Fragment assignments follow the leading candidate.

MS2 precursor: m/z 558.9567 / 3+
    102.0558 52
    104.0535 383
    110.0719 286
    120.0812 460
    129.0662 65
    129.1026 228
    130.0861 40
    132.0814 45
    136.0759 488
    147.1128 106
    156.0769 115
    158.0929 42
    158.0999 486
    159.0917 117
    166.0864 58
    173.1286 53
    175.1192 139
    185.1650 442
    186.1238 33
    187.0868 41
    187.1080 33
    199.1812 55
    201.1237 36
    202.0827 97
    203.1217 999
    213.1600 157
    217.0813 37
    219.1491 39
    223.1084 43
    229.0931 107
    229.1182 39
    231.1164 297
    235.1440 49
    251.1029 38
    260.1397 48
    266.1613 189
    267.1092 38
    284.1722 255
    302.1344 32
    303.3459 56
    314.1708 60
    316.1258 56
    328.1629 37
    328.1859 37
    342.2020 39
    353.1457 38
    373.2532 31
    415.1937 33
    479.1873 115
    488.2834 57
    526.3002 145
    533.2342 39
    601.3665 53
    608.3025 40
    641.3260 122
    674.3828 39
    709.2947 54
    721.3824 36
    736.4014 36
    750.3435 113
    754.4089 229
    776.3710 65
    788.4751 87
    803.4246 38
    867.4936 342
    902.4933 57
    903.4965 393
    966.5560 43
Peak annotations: 147.1128 [y(1) +K]; 284.1722 [y(2) +H]; 526.3002 [y(4) +LE]; 641.3260 [y(5) +D]; 754.4089 [y(6) +L]; 867.4936 [y(7) +L]; 966.5560 [y(8) +V]; 231.1164 [b(2) +MV]; 709.2947 [b(6)]; 129.1026 [y(1)-H2O]; 130.0861 [y(1)-NH3]; 266.1613 [y(2)-H2O]; 736.4014 [y(6)-H2O]; 203.1217 [a(2)]; 185.1650 [internal-VL-CO]; 201.1237 [internal-LD-CO]; 202.0827 [internal-SN]; 213.1600 [internal-VL]; 223.1084 [internal-YS-CO]; 229.0931 [internal-NN]; 229.1182 [internal-LD]; 251.1029 [internal-YS]; 267.1092 [internal-EH]; 316.1258 [internal-SNN]; 328.1629 [internal-NNV]; 342.2020 [internal-LLD]; 415.1937 [internal-SNNV]; 479.1873 [internal-YSNN]; 102.0558 [imm. E]; 104.0535 [imm. M]; 110.0719 [imm. H]; 136.0759 [imm. Y]
Rank 1: MVYSNNVLLDLEHK
Reliability: secure, 99%
Lower-ranked matches: none
Precursor error: +2.1 ppm | Explained intensity: 64% | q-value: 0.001 | Observed mass: 1673.848 Da

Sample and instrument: The origin of the sample is Macrostomum lignano. Experimental condition: strain: DV1; material: tail tissue; extract: deglycosylated. The proteins were cleaved with trypsin. Instrument: Q Exactive, HCD.